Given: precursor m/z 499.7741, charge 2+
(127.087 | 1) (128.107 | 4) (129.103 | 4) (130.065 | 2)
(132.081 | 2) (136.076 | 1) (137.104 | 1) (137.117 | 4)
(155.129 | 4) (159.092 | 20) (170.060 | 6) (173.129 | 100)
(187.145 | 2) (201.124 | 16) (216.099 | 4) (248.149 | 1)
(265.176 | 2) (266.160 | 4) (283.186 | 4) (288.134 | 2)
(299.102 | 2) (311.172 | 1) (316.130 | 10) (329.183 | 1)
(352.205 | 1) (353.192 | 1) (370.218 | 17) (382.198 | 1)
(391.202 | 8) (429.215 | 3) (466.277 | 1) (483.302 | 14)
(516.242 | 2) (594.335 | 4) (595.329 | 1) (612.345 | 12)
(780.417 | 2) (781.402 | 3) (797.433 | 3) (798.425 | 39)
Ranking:
1) TVWEISQK(+8.01) - 0.99
PTMs: a heavy SILAC label on K8
Chemical formula: C39[13C]6H71N9[15N]2O14
Calculated monoisotopic mass: 997.5324 Da
Precursor error: +1.3 ppm
Explained intensity: 90%
Cleavages seen: 6 of 7
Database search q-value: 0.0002
Order not fixed by the main ion series: T1-V2
Peak identities: 137.117 y1-18, 155.129 y1, 159.092 W immonium, 173.129 a2, 201.124 b2, 216.099 internal SQ, 265.176 y2-18, 266.160 y2-17, 283.186 y2, 288.134 internal WE-28, 311.172 internal ISQ-18, 316.130 internal WE, 329.183 internal ISQ, 352.205 y3-18, 353.192 y3-17, 370.218 y3, 391.202 y6-17^2, 429.215 internal WEI, 466.277 y4-17, 483.302 y4, 516.242 b4, 594.335 y5-18, 612.345 y5, 780.417 y6-18, 781.402 y6-17, 798.425 y6

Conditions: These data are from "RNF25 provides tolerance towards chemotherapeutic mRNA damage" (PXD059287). Source species: Homo sapiens. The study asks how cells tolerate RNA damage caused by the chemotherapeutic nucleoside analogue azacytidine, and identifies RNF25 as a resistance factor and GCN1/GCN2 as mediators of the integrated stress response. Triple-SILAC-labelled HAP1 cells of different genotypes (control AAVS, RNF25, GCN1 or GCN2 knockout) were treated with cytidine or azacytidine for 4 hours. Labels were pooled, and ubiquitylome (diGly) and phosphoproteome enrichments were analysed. The sample: strain: HAP1; material: cells; dose: 5 µM; time: 4 hours; extract: diGly (ubiquitin remnant) peptide enrichment. Cleaved with trypsin. Note that the data were acquired on Q Exactive Plus with HCD fragmentation.